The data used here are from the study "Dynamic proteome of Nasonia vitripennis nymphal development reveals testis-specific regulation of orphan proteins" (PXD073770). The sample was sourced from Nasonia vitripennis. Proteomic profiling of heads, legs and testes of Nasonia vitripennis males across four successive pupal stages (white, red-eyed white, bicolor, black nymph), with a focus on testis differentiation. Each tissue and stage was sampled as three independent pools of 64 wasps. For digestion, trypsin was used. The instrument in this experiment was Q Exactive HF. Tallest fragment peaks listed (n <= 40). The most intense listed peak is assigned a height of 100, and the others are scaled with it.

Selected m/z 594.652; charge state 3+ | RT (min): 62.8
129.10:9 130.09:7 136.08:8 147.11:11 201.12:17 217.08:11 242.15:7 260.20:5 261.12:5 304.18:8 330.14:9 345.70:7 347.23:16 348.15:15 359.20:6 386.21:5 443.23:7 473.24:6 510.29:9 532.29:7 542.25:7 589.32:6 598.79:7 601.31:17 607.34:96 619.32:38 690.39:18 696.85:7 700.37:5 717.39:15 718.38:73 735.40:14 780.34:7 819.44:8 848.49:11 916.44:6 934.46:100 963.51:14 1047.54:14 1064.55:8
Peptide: VREFSVTDIQPYSIK
Confidence in the match: 99%
Other candidates: none in contention
Modifications: none; Chemical formula: C81H128N20O25; Monoisotopic mass: 1780.9359 Da; Intensity explained: 91%; Backbone bonds with an ion: 11 of 14; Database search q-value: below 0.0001
Annotation: 147.11: y1 | 260.20: y2 | 347.23: y3 | 510.29: y4 | 607.34: y5 | 304.18: y5^2 | 735.40: y6 | 848.49: y7 | 963.51: y8 | 1064.55: y9 | 532.29: b4 | 619.32: b5 | 718.38: b6 | 819.44: b7 | 934.46: b8 | 1047.54: b9 | 129.10: y1-H2O | 130.09: y1-NH3 | 717.39: y6-H2O | 359.20: y6-H2O^2 | 601.31: b5-H2O | 700.37: b6-H2O | 916.44: b8-H2O | 690.39: a6 | 201.12: int(VT) | 217.08: int(TD) | 242.15: int(IQ) | 261.12: int(PY) | 330.14: int(PYS-H2O) | 348.15: int(PYS) | 136.08: immonium Y